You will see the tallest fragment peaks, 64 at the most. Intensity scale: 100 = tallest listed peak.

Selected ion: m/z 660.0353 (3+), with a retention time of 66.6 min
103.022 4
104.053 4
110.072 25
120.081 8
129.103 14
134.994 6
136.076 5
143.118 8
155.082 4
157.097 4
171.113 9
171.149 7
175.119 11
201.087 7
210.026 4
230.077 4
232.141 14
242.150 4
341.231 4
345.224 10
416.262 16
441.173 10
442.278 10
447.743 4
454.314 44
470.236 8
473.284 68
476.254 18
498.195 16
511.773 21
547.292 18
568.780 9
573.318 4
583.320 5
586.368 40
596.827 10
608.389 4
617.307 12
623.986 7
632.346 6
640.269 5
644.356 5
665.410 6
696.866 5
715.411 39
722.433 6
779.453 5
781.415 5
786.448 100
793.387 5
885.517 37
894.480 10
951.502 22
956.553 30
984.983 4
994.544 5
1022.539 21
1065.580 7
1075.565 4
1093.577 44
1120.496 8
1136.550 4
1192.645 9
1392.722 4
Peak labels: [(175.119, "y1"), (232.141, "y2"), (345.224, "y3"), (416.262, "y4"), (473.284, "y5"), (586.368, "y6"), (715.411, "y7"), (786.448, "y8"), (885.517, "y9"), (956.553, "y10"), (341.231, "b3"), (454.314, "b4"), (608.389, "b6"), (665.410, "b7"), (722.433, "b8"), (779.453, "b9"), (894.480, "b10"), (447.743, "b10(2+)"), (951.502, "b11"), (476.254, "b11(2+)"), (1022.539, "b12"), (511.773, "b12(2+)"), (1093.577, "b13"), (547.292, "b13(2+)"), (1192.645, "b14"), (596.827, "b14(2+)"), (632.346, "b15(2+)"), (1392.722, "b16"), (696.866, "b16(2+)"), (1075.565, "b13-H2O"), (994.544, "a12"), (1065.580, "a13"), (143.118, "int AV-CO"), (155.082, "int PG"), (171.113, "int AV"), (201.087, "int AE"), (230.077, "int GGD"), (242.150, "int AAV"), (441.173, "int PGGGGD")]
Sequences that fit:
#1 RLALPGGGGDGAAVAEIGALGR: high
PTMs: none
Chemical formula: C84H144N28O27
Monoisotopic mass: 1977.0756 Da
Precursor mass error: +4.3 ppm
Explained intensity: 79%
From protein: Zinc finger and BTB domain-containing protein 4 (ZBTB4, Q9P1Z0)
Position in protein: 147-168
Organism: Homo sapiens
Observed mass: 1977.084 Da
Order not fixed by the main ion series: R1-A3, P5-G6

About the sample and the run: The sample was sourced from Homo sapiens. Sample details: strain: U2OS; material: cells; method: Q Exactive HF. Fragmentation was done with HCD.